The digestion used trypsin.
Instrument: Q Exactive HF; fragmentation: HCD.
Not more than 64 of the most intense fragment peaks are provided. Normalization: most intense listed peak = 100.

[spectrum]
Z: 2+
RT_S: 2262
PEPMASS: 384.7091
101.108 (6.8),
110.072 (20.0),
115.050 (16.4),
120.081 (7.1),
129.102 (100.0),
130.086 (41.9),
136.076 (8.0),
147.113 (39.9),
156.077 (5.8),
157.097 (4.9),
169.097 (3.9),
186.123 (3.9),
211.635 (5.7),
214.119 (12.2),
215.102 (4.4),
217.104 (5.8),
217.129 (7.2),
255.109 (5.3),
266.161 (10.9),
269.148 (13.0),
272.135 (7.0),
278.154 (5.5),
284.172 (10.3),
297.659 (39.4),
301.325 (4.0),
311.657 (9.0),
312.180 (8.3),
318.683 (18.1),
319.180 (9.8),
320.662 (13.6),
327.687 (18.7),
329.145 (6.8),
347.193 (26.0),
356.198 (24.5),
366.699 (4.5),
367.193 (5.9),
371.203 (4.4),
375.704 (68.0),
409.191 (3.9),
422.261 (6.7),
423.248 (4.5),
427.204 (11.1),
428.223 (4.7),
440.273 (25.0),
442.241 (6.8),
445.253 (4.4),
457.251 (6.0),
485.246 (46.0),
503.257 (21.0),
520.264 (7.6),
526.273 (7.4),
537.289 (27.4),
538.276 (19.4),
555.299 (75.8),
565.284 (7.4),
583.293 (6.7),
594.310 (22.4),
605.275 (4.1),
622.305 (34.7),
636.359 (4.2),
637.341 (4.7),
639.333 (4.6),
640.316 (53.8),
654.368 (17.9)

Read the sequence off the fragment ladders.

The precursor at m/z 384.7091, charge 2+, has a neutral mass of 767.404 Da.

Start at 19.018 (water plus a proton) and follow the y series from the C-terminus:
y1 147.113: +128.095 = K
y2 284.172: +137.059 = H
y3 440.273: +156.101 = R
y4 555.299: +115.026 = D
y5 654.368: +99.069 = V
Last y ion to MH+: 114.04 = a gap consistent with N, or G + G

With a proton (1.007) as the starting point, the b ladder from the N-terminus reads:
b ion 115.050: +114.043 = a gap consistent with N, or G + G
b ion 214.119: +99.069 = V
b ion 329.145: +115.026 = D
b ion 485.246: +156.101 = R
b ion 622.305: +137.059 = H
MH+ minus water minus the last b ion: 128.10 = K

From these steps alone: [114.043]VDRHK.

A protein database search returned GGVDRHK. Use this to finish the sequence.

Gap 114.043 -> GG (114.043)
Calculated mass 767.404 Da; observed 767.404 Da.

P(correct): 99%
Identified fragments: 129.102 is y1-H2O, 555.299 is y4, 375.704 is prec-H2O^2+, 485.246 is b5, 130.086 is y1-NH3, 147.113 is y1, 622.305 is b6, 537.289 is y4-H2O, 347.193 is y6-H2O^2+, 440.273 is y3, 356.198 is y6^2+, 594.310 is a6, 110.072 is immonium H, 538.276 is y4-NH3, 327.687 is y5^2+, 318.683 is y5-H2O^2+, 654.368 is y5, 115.050 is b2, 269.148 is y4-H2O^2+, 214.119 is b3, 266.161 is y2-H2O, 284.172 is y2, 311.657 is b6^2+, 272.135 is internal DR, 101.108 is immonium K, 329.145 is b4, 422.261 is y3-H2O, 457.251 is a5, 278.154 is y4^2+, 157.097 is internal GV, 428.223 is internal GVDR, 637.341 is y5-NH3, 423.248 is y3-NH3, 215.102 is internal VD, 371.203 is internal VDR, 636.359 is y5-H2O, 605.275 is b6-NH3, 409.191 is internal DRH, 186.123 is a3